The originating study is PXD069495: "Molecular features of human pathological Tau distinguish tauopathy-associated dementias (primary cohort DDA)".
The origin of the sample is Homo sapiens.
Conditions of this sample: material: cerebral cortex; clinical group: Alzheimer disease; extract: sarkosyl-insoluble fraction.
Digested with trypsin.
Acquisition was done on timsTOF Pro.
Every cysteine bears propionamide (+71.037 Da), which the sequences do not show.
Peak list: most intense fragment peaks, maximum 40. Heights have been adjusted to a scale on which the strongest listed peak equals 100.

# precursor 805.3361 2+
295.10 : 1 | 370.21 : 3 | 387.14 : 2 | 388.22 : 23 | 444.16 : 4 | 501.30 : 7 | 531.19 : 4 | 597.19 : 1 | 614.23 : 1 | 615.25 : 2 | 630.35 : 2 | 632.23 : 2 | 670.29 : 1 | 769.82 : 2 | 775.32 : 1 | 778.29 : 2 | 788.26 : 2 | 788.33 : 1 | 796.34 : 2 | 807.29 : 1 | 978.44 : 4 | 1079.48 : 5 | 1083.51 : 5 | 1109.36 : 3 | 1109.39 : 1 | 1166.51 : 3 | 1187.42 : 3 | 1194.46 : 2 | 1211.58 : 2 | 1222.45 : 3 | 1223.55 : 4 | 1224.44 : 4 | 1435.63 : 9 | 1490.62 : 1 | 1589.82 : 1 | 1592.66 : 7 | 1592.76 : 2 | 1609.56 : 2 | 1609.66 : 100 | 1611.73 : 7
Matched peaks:
| m/z | ion |
|---|---|
| 370.21 | y4-H2O |
| 387.14 | b3 |
| 388.22 | y4 |
| 444.16 | b4 |
| 501.30 | y5 |
| 531.19 | b5 |
| 614.23 | b6-H2O |
| 630.35 | y6 |
| 632.23 | b6 |
| 788.26 | b7-H2O |
| 796.34 | prec-H2O^2 |
| 978.44 | y8 |
| 1079.48 | y9 |
| 1109.36 | b9 |
| 1166.51 | y10 |
| 1194.46 | a10 |
| 1222.45 | b10 |
| 1223.55 | y11 |
| 1435.63 | y13 |
| 1609.66 | prec |
Possible sequences:
* CPDGSTCCELPSGK (near certain)
Elemental formula: C63H104N18O25S3; Bond coverage: 8 of 13; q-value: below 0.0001; Protein match: Progranulin (GRN, P28799); Protein positions: 215-228; Order not fixed by the main ion series: P2-D3, P11-K14